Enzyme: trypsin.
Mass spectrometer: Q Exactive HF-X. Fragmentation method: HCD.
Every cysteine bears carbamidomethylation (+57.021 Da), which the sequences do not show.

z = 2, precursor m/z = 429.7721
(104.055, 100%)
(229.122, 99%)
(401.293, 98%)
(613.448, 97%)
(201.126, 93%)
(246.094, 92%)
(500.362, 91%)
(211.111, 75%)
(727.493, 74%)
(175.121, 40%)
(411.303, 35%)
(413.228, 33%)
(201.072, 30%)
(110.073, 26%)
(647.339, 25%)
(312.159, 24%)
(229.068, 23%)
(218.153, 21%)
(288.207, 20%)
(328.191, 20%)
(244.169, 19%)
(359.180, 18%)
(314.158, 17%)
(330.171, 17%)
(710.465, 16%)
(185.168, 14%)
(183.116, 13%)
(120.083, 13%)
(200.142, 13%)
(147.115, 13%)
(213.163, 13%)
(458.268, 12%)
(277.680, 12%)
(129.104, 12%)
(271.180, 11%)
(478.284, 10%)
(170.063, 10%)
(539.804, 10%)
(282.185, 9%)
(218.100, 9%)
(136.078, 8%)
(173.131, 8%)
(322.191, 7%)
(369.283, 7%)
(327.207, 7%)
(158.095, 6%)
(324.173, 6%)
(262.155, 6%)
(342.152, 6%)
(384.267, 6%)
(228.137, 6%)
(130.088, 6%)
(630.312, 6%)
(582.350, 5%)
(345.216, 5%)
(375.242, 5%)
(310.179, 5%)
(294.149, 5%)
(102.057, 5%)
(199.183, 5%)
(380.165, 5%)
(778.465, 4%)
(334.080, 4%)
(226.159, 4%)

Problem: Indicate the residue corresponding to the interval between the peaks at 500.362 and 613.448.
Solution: The peaks are 113.086 apart, matching leucine or isoleucine (L/I) with residue mass 113.084.

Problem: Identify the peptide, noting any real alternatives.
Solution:
1. MNLVILR (near certain, 99%)

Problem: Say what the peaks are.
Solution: 104.06: M immonium, 158.10: y1-NH3+, 175.12: y1+, 185.17: LV-CO internal, 200.14: NL-CO internal, 213.16: LV internal, 218.10: a2+, 228.14: NL internal, 229.07: b2-NH3+, 246.09: b2+, 271.18: y2-NH3+, 288.21: y2+, 327.21: NLV internal, 342.15: b3-NH3+, 359.18: b3+, 384.27: y3-NH3+, 401.29: y3+, 500.36: y4+, 613.45: y5+, 710.47: y6-NH3+, 727.49: y6+

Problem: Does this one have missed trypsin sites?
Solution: Count: 0.

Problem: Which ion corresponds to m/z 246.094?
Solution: The peak at m/z 246.094 comes from b2+, that is, the first 2 residues (MN), charge 1+.

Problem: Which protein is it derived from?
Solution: Phosphoesterase (ysnB, A0A1D2KT03, Brochothrix thermosphacta), residues 86 to 92.